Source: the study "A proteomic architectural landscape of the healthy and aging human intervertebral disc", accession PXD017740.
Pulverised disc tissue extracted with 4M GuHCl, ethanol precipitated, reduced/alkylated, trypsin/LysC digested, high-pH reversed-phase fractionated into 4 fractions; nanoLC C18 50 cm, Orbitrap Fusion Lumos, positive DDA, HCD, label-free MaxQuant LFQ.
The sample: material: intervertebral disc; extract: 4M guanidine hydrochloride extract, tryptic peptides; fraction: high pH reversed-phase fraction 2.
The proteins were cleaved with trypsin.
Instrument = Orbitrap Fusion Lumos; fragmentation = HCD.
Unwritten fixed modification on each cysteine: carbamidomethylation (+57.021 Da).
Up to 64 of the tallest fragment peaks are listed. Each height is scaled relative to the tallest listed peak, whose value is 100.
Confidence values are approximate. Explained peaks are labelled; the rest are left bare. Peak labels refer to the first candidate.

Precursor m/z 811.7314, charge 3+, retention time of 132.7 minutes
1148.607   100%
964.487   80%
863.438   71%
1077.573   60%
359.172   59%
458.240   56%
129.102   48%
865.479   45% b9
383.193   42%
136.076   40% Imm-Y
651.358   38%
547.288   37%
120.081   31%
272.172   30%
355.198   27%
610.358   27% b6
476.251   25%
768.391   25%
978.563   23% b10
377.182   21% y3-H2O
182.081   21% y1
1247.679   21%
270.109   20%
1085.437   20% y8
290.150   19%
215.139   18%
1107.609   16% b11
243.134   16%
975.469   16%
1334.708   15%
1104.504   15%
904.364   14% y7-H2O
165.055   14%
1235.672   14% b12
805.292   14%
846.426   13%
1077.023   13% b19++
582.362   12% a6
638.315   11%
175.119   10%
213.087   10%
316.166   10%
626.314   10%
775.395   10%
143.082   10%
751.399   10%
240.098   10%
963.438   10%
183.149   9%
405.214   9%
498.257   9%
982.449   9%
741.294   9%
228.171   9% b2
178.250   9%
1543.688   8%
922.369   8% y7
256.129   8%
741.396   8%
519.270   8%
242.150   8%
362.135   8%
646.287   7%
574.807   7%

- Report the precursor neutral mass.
  It comes to 2432.172 Da, via (m/z − 1.00728) × 3.

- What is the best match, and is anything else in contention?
  KVPDGLPSALEQLYM[+15.9949]EHNNVY, 0.98

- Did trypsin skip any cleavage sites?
  1, namely after K1.

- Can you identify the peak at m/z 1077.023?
  The signal at m/z 1077.023 corresponds to b19++, namely the first 19 residues (KVPDGLPSALEQLYMEHNN), charge 2+.